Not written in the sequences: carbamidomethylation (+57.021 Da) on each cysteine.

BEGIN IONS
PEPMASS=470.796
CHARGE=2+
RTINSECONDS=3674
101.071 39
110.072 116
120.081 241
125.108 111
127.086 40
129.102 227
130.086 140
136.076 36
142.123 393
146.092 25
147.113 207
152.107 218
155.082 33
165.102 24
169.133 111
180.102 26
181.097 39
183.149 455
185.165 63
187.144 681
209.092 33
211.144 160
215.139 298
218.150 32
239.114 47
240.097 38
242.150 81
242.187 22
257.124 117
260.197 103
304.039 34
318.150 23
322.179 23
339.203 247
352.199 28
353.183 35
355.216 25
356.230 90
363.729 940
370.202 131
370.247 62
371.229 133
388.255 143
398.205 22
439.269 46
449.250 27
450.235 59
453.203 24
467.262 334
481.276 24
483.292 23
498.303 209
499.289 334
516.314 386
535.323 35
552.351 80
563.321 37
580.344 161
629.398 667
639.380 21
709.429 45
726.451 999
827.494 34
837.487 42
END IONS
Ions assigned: 147.113: y1+ +K, 260.197: y2+ +L, 388.255: y3+ +Q, 516.314: y4+ +Q, 629.398: y5+ +L, 726.451: y6+ +P, 363.729: y6++, 827.494: y7+ +T, 215.139: b2+ +LT, 129.102: y1-H2O+, 130.086: y1-NH3+, 242.187: y2-H2O+, 370.247: y3-H2O+, 371.229: y3-NH3+, 498.303: y4-H2O+, 499.289: y4-NH3+, 709.429: y6-NH3+, 355.216: y6-NH3++, 535.323: b5-H2O+, 187.144: a2+, 183.149: int(PL-CO), 211.144: int(PL), 242.150: int(LQ), 257.124: int(QQ), 339.203: int(PLQ), 467.262: int(PLQQ), 483.292: int(LQQL), 580.344: int(PLQQL), 101.071: imm Q
Ranking:
* LTPLQQLK (almost certain)
Mods: none | Share of listed intensity explained: 76% | Source protein: Polyphosphate kinase (ppk, A0AAI8MNP2) | Protein's organism: Helicobacter cinaedi | Measured neutral mass: 939.577 Da | Stretches of unproven order: none

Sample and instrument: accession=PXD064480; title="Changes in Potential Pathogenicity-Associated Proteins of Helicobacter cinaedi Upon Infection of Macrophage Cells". Sample source (organism): Helicobacter cinaedi CCUG 18818 = ATCC BAA-847. Conditions of this sample: strain: ATCC BAA-847. Digestion: trypsin. The experiment used Q Exactive HF as its mass spectrometer.